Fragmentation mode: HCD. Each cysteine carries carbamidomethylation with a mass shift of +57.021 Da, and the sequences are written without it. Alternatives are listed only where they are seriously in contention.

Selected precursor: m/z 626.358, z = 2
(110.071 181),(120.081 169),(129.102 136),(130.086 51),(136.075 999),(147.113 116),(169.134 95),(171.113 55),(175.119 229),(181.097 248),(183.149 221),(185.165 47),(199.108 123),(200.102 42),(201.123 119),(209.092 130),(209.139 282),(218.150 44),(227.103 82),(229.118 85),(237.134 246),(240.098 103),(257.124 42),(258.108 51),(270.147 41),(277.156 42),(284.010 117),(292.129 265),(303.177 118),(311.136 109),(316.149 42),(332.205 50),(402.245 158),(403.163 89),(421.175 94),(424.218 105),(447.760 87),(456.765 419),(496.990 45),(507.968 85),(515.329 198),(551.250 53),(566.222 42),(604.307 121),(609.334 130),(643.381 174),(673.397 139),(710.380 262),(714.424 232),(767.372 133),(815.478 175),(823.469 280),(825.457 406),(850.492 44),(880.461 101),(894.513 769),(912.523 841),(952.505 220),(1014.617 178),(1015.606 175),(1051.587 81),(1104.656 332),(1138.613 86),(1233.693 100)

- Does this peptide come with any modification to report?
  The answer is no.

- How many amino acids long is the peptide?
  11 amino acid residues.

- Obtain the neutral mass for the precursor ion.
  With 1.00728 as the proton mass, (m/z − 1.00728) × 2 = 1250.701 Da.

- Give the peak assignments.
  175.119 [y1] | 303.177 [y2] | 402.245 [y3] | 515.329 [y4] | 714.424 [y6] | 815.478 [y7] | 912.523 [y8] | 456.765 [y8²⁺] | 227.103 [b2] | 894.513 [y8-H2O] | 447.760 [y8-H2O²⁺] | 1104.656 [y10-H2O] | 209.092 [b2-H2O] | 199.108 [a2] | 270.147 [int(PTA)]

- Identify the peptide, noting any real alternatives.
  EPIPTAQLVQR 0.99

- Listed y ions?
  y1, y2, y3, y4, y6, y7 and y8.